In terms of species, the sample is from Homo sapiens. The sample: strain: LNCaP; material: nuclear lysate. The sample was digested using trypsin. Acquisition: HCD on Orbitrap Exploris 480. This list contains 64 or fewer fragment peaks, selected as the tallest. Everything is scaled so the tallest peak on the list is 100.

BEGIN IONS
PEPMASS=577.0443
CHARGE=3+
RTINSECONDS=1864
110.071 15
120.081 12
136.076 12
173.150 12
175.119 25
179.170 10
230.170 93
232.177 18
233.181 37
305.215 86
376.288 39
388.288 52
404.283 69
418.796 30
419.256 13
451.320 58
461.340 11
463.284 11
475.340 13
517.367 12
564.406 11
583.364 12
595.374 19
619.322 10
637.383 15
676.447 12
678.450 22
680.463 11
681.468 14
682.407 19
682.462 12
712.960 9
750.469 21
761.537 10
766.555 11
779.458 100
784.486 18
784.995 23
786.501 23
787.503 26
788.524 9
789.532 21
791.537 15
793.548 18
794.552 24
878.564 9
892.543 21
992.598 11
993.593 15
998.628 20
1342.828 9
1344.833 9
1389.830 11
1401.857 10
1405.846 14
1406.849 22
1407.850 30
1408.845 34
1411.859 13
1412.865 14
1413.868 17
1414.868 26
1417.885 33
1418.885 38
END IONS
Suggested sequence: [TMTpro]-NK[TMTpro]SLNLK[TMTpro]
Confidence in the match: 90%
Lower-ranked matches: [TMTpro]-VK[TMTpro]LPSGSK[TMTpro] isolated at M+1 5%
More than one peptide fits the precursor and some of the fragments.
Modifications: a TMTpro tag on the N-terminus, a TMTpro tag on K2 and a TMTpro tag on K7
Formula: C59[13C]21H140N14[15N]6O20
Mass error: +1.8 ppm
Share of listed intensity explained: 15%
Bonds covered: 6 of 6
From protein: Spliceosome RNA helicase DDX39B (DDX39B, Q13838)
Location: 182-188
Taxon: Homo sapiens
Stretches of unproven order: none
Peak identities for the leading candidate: cleaved tag (305.215), y1 (451.320), y3 (678.450), y4 (791.537), b1 (419.256), b5^2+ (583.364), y2 (564.406), y5 (878.564)